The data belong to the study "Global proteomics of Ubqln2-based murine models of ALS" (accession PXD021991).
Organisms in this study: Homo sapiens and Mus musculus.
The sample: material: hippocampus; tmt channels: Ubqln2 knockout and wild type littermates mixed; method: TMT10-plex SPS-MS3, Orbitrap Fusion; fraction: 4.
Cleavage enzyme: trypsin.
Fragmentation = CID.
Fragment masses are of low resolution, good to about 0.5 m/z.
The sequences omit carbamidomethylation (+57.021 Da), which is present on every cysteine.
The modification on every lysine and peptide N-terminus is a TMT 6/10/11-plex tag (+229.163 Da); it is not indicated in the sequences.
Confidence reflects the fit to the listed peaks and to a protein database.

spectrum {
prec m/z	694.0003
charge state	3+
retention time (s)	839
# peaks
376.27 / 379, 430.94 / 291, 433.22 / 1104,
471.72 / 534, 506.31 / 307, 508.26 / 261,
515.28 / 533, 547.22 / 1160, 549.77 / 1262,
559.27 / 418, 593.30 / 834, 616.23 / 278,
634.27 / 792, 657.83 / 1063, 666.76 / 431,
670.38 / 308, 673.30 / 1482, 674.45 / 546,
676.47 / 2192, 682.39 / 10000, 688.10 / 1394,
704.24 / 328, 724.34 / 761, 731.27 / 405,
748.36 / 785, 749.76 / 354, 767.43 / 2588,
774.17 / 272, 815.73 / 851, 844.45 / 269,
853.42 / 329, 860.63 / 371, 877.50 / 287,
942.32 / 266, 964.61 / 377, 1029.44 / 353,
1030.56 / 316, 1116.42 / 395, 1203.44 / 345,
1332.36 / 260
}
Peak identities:
* 376.27 = y1
* 433.22 = y2
* 506.31 = b8-H2O++
* 515.28 = b8++
* 547.22 = y3
* 549.77 = b9-H2O++
* 559.27 = b3
* 593.30 = b10-H2O++
* 616.23 = y4-H2O
* 634.27 = y4
* 657.83 = b11-H2O++
* 666.76 = b11++
* 673.30 = b4
* 674.45 = b4 13C
* 688.10 = precursor-H2O+++
* 704.24 = y12++
* 731.27 = y5-NH3
* 748.36 = y5
* 767.43 = b13++
* 815.73 = b14-H2O++ or b14-NH3++
* 877.50 = y6
* 942.32 = b7
* 1029.44 = b8
* 1116.42 = b9
* 1203.44 = b10
Possible sequences:
* AEENPGDSSSENSNGK | 99%
PTMs: only the fixed ones; Calculated mass: 2078.9758 Da; Error: +1.6 ppm; Share of listed intensity explained: 52%; Backbone bonds with an ion: 11 of 15; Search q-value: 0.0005; Protein: Cytoplasmic polyadenylation element-binding protein 4 (Cpeb4, Q7TN98); Taxon: Mus musculus; Precursor neutral mass: 2078.979 Da; Order not shown by the fragments: A1-E3, P5-D7